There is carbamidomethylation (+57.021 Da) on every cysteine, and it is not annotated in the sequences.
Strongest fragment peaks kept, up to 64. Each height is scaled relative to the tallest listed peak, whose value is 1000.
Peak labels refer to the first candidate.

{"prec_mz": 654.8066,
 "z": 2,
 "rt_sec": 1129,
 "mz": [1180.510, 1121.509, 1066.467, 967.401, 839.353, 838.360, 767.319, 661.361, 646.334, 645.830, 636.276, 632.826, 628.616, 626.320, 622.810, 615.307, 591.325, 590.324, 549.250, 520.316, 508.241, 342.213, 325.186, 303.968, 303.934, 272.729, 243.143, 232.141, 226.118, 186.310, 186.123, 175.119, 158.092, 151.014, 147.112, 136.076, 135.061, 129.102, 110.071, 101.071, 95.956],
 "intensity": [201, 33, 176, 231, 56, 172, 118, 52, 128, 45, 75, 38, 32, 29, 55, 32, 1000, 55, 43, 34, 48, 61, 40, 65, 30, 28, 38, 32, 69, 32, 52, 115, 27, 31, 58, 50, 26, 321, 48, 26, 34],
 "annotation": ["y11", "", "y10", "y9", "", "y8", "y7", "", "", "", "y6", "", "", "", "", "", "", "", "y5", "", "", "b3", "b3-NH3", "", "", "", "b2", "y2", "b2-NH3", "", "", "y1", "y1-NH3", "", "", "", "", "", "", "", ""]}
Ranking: {"KNVEAMSGMEGR": "99%"}
Precursor mass error: +1.9 ppm | Share of listed intensity explained: 36% | Cleavages seen: 9 of 11 | Measured neutral mass: 1307.599 Da

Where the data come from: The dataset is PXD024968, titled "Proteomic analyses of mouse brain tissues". The sample was prepared from Mus musculus. Proteolytic enzyme: trypsin. Mass spectrometer: Q Exactive HF. Fragmentation method: HCD.